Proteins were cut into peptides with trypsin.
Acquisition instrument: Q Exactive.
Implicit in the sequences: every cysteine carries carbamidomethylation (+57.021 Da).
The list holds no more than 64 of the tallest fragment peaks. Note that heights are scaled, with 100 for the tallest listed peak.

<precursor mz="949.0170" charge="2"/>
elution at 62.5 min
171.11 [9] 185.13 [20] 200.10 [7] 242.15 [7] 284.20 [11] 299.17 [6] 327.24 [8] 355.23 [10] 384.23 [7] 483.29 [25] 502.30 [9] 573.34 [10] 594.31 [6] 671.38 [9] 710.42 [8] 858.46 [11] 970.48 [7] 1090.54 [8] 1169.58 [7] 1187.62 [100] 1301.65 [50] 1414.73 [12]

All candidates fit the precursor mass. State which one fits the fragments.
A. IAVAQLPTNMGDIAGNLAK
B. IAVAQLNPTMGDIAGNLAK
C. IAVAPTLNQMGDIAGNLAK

Option B: IAVAQLNPTMGDIAGNLAK. A count of matched b and y ions gives 9 for A, 13 for B and 6 for C.

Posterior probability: 99%
Explained peaks:
171.11 → int AV
185.13 → b2
200.10 → int AQ
242.15 → int QL
284.20 → b3
299.17 → int VAQ
327.24 → a4
355.23 → b4
483.29 → b5
502.30 → y5
573.34 → y6
594.31 → y12++
710.42 → b7
858.46 → y9
1090.54 → y11
1169.58 → y12-H2O
1187.62 → y12
1301.65 → y13
1414.73 → y14